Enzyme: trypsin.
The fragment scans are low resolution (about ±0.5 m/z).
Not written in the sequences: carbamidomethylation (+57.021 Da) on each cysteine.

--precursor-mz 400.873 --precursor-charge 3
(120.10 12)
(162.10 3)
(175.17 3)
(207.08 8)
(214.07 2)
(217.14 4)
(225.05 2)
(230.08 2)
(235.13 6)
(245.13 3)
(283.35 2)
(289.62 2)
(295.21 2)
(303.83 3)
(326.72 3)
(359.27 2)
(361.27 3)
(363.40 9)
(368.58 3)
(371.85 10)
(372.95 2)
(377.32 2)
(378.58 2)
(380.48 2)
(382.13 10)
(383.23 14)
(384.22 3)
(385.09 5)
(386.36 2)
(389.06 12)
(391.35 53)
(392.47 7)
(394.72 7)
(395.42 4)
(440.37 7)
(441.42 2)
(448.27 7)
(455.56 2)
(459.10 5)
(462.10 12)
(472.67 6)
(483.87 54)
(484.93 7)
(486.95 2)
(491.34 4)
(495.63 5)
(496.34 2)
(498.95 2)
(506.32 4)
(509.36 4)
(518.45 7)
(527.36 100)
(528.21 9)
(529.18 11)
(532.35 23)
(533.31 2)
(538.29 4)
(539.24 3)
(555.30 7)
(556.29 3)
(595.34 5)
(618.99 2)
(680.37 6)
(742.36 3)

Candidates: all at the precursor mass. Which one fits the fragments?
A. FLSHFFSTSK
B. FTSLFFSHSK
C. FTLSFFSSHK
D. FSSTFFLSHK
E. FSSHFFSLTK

Option E, FSSHFFSLTK.

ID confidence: 0.99
Peak annotations:
- 527.36: y9^2
- 483.87: y8^2
- 120.10: F immonium
- 371.85: y6^2
- 207.08: a2
- 448.27: y4
- 440.37: y7^2
- 235.13: b2
- 459.10: b4
- 595.34: y5
- 217.14: b2-H2O
- 742.36: y6
- 361.27: y3